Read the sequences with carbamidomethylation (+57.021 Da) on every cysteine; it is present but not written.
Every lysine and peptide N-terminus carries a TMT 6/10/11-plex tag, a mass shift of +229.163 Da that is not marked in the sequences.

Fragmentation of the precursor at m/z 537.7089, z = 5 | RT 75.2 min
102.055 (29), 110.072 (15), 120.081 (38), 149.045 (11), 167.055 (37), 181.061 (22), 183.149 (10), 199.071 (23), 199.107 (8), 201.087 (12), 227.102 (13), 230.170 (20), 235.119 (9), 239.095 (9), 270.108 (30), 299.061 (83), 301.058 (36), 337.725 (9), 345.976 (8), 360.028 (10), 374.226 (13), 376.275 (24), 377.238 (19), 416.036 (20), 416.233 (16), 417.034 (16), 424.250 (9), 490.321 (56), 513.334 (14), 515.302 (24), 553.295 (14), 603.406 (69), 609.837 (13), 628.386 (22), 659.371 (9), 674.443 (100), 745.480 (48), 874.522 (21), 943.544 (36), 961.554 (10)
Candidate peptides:
#1 GEVLPLPEANFPSFPLPHHK: probable
Modifications: only the fixed ones
Elemental formula: C122[13C]8H196N28[15N]2O31
Calculated monoisotopic mass: 2683.4892 Da
Mass error: +7.0 ppm
Backbone bonds with an ion: 6 of 19
Source protein: Histidine-rich glycoprotein (HRG, P04196)
Position in protein: 467-486
Peak annotations: [(102.055, "imm(E)"), (110.072, "imm(H)"), (120.081, "imm(F)"), (230.170, "tag ion"), (374.226, "y4(2+)"), (376.275, "y1"), (416.233, "b2"), (513.334, "y2"), (515.302, "b3"), (628.386, "b4")]

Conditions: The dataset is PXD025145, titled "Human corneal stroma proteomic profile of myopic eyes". The sample was taken from Homo sapiens. Protein cleavage by trypsin. Peptides were fragmented with HCD and the spectra were recorded on Q Exactive.